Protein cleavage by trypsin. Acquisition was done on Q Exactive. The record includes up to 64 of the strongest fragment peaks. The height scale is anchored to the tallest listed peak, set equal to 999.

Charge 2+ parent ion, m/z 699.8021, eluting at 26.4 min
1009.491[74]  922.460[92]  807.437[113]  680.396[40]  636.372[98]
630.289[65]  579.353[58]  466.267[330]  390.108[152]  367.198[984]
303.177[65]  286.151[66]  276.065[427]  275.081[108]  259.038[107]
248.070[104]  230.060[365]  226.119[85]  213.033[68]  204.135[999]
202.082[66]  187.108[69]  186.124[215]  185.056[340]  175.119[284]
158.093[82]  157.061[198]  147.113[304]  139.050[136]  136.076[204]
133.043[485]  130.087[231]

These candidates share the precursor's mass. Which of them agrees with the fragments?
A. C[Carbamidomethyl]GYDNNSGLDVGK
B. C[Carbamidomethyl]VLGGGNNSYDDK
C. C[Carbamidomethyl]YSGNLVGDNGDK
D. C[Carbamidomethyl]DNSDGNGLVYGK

D. The b and y ion matches total 2 for A, 1 for B, 1 for C and 11 for D.

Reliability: 99%
Peak identities: 147.113 y(1), 204.135 y(2), 367.198 y(3), 466.267 y(4), 579.353 y(5), 636.372 y(6), 807.437 y(8), 922.460 y(9), 1009.491 y(10), 276.065 b(2), 390.108 b(3), 130.087 y(1)-NH3, 186.124 y(2)-H2O, 187.108 y(2)-NH3, 133.043 a(1), 248.070 a(2), 202.082 int. NS, 136.076 immonium Y